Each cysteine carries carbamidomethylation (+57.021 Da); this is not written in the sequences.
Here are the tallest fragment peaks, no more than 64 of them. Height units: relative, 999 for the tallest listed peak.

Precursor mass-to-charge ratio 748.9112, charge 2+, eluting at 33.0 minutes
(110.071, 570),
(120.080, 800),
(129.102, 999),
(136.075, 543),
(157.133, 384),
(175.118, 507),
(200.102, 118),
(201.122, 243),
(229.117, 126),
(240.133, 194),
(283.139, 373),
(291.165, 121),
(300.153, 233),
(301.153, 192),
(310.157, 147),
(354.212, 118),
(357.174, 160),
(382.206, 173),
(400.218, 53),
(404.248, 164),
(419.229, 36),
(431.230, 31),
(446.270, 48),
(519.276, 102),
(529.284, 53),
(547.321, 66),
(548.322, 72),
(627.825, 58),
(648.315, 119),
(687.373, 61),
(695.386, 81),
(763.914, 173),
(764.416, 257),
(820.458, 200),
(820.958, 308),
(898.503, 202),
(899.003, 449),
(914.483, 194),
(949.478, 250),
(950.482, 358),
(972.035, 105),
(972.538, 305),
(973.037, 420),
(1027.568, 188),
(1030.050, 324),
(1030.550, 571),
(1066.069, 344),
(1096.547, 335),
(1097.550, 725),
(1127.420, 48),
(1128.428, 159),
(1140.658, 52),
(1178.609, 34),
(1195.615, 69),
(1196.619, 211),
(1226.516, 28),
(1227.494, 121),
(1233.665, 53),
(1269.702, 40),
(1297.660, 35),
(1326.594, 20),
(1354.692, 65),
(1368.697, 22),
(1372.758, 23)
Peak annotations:
- y1+ +R, 175.118
- y2+ +K[Biotin], 529.284
- y6+, 914.483
- y7+ +L, 1027.568
- y8+ +I, 1140.658
- y9+ +E, 1269.702
- b3+ +INE, 357.174
Leading candidate: INEILSNALK[Biotin]R (about even)
Observed mass: 1495.808 Da

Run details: Organism(s): Homo sapiens. The study asks how cells balance plasma membrane budding and late endosome fusion in extracellular vesicle release, following up a CRISPRa screen that identified MARCKSL1 as a regulator of CD63 surface display. These runs are gel bands from TurboID proximity biotinylation pull-downs used to find MARCKSL1 interaction partners in human cells. Protein cleavage by trypsin. Ions fragmented via HCD.